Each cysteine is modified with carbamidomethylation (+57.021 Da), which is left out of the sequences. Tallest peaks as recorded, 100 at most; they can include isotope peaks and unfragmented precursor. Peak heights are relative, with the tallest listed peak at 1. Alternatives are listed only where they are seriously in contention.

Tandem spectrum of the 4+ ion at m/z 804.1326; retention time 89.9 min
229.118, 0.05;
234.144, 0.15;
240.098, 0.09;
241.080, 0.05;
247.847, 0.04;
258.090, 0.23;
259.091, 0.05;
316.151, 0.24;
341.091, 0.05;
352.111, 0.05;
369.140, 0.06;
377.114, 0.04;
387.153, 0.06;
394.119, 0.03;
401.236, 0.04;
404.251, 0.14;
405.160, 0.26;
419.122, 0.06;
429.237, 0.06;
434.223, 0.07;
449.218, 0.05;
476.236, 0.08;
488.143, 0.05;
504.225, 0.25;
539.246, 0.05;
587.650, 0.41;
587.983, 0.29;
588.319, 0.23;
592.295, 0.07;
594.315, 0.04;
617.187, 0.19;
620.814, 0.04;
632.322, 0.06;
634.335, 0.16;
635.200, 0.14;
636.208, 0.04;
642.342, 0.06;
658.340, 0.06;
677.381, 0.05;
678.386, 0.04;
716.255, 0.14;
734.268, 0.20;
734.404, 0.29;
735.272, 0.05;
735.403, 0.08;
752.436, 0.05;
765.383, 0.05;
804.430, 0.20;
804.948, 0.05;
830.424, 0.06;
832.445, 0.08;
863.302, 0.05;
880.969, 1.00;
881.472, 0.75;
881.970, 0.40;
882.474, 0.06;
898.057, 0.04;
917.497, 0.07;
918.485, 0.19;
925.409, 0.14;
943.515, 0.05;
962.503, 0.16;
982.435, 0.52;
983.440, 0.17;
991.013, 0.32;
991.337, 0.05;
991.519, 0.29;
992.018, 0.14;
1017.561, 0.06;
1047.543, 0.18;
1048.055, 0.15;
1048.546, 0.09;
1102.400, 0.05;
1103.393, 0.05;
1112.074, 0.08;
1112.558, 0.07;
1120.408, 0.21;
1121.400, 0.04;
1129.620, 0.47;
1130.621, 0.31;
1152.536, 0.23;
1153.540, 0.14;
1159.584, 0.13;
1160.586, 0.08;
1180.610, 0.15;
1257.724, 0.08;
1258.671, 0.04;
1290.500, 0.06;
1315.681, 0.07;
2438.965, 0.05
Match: ESCEEVEQELGYPCFVKPANLGSSVGISK, confident
Molecular formula: C138H217N35O49S2
Monoisotopic mass: 3212.5006 Da
Precursor mass error: +0.2 ppm
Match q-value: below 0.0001
Neutral mass: 3212.501 Da
Identified fragments: internal-EV (229.118) | y2 (234.144) | internal-EE-H2O (241.080) | internal-PC (258.090) | internal-EE (259.091) | internal-EQE-H2O (369.140) | b3 (377.114) | internal-EQE (387.153) | y4 (404.251) | internal-PCF (405.160) | internal-CEE (419.122) | b4-H2O (488.143) | internal-PCFV (504.225) | y17(3+) (587.650) | y17(3+)+i (587.983) | y17(3+)+2i (588.319) | b5-H2O (617.187) | internal-PCFVK (632.322) | b5 (635.200) | b5+i (636.208) | y7 (677.381) | y7+i (678.386) | b6-H2O (716.255) | b6 (734.268) | y8 (734.404) | b6+i (735.272) | y8+i (735.403) | y15(2+) (752.436) | y16(2+) (832.445) | b7 (863.302) | y17(2+) (880.969) | y17(2+)+i (881.472) | y17(2+)+2i (881.970) | y17(2+)+3i (882.474) | y10-H2O (943.515) | y18(2+) (962.503) | y19(2+) (991.013) | y19(2+)+i (991.519) | y19(2+)+2i (992.018) | y20(2+) (1047.543) | b9-H2O (1102.400) | b9-NH3 (1103.393) | y21(2+) (1112.074) | b9 (1120.408) | y12 (1129.620) | y12+i (1130.621) | y13 (1257.724) | b11 (1290.500)
Probable co-eluting peptide: KLGTSDLDISEVGLGCMSLGTEK/3 at m/z 804.07, with y4 (434.223) | y6 (634.335) | y7 (765.383) | b8 (830.424) | y8 (925.409) | y9 (982.435) | y11 (1152.536) | b11 (1159.584) | b13 (1315.681)

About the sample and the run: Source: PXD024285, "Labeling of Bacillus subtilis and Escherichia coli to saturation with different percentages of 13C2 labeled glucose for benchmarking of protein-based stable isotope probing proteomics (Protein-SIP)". Organisms in this study: Escherichia coli and Bacillus subtilis subsp. subtilis 6051-HGW. Recorded for this sample: strain: ATCC 6051; material: cells; medium: Bacillus minimal medium with glucose; treatment: glucose-2-13C labeling; dose: 0% 13C2 glucose (natural abundance). Proteins were digested with trypsin. How were the spectra acquired? On Q Exactive Plus, using HCD.